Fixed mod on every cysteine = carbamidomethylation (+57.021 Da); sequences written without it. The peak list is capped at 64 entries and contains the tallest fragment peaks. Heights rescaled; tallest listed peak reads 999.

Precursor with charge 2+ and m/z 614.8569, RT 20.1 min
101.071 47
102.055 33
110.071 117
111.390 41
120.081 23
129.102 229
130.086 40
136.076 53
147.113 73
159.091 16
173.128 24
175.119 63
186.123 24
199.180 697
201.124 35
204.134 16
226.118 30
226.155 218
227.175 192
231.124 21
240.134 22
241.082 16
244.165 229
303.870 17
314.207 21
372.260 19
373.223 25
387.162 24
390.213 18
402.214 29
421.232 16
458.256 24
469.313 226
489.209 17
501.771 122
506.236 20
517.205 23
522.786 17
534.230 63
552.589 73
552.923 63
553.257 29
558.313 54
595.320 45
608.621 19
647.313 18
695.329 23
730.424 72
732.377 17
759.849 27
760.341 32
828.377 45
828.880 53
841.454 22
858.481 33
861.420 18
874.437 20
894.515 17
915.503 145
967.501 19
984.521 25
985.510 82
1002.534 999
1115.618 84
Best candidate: IISGQNFPKPK, 99%
Modified residues: none; Formula: C57H93N15O15; Mass error: +1.4 ppm; Matched intensity: 77%; Bonds covered: 9 of 10; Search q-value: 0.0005
Peak labels:
101.07	imm(Q)
120.08	imm(F)
129.10	y1-H2O
130.09	y1-NH3
147.11	y1
173.13	IS-CO internal
199.18	a2
201.12	IS internal
226.16	y2-H2O
227.18	b2
244.17	y2
314.21	b3
372.26	y3
373.22	FPK internal
387.16	SGQN internal
421.23	y7-NH3++
458.26	y8++
469.31	y4
501.77	y9++
558.31	y10++
595.32	b6-H2O
730.42	y6
841.45	y7-NH3
858.48	y7
915.50	y8
984.52	y9-H2O
985.51	y9-NH3
1002.53	y9
1115.62	y10

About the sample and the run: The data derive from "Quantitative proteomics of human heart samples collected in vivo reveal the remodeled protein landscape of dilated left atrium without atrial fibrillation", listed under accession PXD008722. Species: Homo sapiens. Protein digestion was performed with trypsin. These are HCD spectra acquired on Q Exactive.